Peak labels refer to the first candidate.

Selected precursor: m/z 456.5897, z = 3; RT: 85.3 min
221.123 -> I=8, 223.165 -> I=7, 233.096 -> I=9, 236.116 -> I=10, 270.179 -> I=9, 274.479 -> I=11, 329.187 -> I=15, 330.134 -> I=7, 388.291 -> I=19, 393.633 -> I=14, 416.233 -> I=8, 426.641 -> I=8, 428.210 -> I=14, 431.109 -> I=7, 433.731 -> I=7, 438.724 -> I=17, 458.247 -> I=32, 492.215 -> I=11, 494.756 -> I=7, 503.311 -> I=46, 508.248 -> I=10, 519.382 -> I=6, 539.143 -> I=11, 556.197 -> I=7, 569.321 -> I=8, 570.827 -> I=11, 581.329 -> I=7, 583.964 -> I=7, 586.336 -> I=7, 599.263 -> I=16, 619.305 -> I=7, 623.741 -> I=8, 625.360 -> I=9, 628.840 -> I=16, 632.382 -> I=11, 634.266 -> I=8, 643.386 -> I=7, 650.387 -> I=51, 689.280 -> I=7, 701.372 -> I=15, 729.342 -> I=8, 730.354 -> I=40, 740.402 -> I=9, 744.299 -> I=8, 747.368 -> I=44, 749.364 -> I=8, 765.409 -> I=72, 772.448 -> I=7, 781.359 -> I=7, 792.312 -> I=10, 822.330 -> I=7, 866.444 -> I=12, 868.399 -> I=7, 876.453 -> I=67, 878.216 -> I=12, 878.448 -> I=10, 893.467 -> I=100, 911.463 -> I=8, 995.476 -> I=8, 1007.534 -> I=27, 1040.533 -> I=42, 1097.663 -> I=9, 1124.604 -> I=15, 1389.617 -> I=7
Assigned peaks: y3 +KLK at 388.291 | y4 +D at 503.311 | y5 +F at 650.387 | y6 +D at 765.409 | y7 +Q at 893.467 | y8 +F at 1040.533 | y5-H2O at 632.382 | y7-NH3 at 876.453 | y7-NH3++ at 438.724
Leading candidate: IITFQDFDKLK
Probability: 99%
Alternatives: nothing close
PTMs: none; Theoretical neutral mass: 1366.7497 Da; Precursor mass error: -1.7 ppm; Bond coverage: 6 of 10; Protein match: Collagen alpha-5(VI) chain (COL6A5, A8TX70); Species: Homo sapiens

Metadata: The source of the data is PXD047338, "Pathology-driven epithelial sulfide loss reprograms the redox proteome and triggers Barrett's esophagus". This one is from Homo sapiens. Sample details: material: esophageal biopsy. Cleaved with trypsin. Data acquired on timsTOF Pro 2.